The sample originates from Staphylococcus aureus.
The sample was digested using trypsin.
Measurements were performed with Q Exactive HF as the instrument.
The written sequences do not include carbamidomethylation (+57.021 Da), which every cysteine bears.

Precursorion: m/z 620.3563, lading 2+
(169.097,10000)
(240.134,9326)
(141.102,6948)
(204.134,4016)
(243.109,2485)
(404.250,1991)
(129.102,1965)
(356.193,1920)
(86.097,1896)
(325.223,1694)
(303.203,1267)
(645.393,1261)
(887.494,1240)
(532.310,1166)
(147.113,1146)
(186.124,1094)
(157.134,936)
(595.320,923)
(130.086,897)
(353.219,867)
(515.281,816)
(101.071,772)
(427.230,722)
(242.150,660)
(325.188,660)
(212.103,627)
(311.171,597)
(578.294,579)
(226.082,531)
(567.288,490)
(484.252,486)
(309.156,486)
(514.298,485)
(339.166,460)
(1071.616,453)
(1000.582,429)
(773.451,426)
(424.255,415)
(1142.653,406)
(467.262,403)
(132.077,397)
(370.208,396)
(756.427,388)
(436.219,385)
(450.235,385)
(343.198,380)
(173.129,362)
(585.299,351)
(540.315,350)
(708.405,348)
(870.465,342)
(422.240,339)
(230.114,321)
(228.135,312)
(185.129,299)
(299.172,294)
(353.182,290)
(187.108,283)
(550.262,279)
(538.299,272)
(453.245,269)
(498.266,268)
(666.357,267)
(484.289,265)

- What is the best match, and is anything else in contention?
  1. PAAINQLQTVGK [0.99]

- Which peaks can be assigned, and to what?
  y1 147.113
y2 204.134
y3 303.203
y4 404.250
y5 532.310
y6 645.393
y7 773.451
y8 887.494
y9 1000.582
y10 1071.616
y11 1142.653
b2 169.097
b3 240.134
b4 353.219
b5 467.262
b6 595.320
b7 708.405
y1-H2O 129.102
y1-NH3 130.086
y2-H2O 186.124
y2-NH3 187.108
y5-H2O 514.298
y5-NH3 515.281
y7-NH3 756.427
y8-NH3 870.465
b5-NH3 450.235
b6-NH3 578.294
a2 141.102
a4 325.223
int(AI-CO) 157.134
int(AI) 185.129
int(QT-H2O) 212.103
int(IN) 228.135
int(QT) 230.114
int(QL) 242.150
int(NQ) 243.109
int(AIN) 299.172
int(LQT-H2O) 325.188
int(LQT) 343.198
int(INQ) 356.193
int(QLQ) 370.208
int(AINQ) 427.230
int(NQLQ) 484.252
Imm-L/I 86.097
Imm-Q 101.071

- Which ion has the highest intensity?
  Assignment for m/z 169.097: b2, i.e. the first 2 residues (PA), charge 1+.

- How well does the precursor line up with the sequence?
  The error is -0.2 ppm relative to the theoretical m/z of 620.3564.

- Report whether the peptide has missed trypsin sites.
  Missed sites: 0.

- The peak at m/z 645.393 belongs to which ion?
  The ion y6 accounts for m/z 645.393: the last 6 residues (LQTVGK), charge 1+.